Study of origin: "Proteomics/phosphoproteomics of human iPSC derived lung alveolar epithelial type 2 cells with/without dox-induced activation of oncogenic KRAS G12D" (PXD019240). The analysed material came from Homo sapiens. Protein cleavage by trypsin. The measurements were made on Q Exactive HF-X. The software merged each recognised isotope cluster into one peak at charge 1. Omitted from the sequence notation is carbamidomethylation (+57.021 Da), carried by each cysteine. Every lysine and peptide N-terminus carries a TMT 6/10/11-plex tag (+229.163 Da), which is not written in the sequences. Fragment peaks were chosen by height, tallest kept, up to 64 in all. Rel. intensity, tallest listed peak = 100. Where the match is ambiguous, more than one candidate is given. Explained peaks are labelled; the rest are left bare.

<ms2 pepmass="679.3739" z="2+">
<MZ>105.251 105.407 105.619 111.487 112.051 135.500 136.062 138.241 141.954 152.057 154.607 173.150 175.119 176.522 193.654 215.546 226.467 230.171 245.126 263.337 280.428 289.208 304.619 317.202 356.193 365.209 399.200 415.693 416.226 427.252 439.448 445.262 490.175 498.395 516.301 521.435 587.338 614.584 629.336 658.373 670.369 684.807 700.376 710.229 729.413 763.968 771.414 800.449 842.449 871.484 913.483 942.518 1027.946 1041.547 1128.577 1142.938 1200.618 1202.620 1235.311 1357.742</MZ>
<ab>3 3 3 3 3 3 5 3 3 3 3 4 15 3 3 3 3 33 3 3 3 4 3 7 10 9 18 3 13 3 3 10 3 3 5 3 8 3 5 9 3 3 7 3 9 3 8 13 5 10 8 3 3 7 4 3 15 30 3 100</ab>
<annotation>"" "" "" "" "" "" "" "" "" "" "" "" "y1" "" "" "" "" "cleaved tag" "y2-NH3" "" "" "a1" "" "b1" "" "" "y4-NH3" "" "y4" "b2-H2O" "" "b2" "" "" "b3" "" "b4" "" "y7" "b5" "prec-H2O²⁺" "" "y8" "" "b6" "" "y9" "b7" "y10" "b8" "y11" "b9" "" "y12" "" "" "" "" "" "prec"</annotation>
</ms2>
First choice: SQAAAAAAAPGSR
Certainty: confident, 99%
Formula: C53[13C]4H97N18[15N]O19 | Calculated mass: 1356.7313 Da | Matched intensity: 66% | Measured neutral mass: 1356.733 Da | Order not shown by the fragments: P10-S12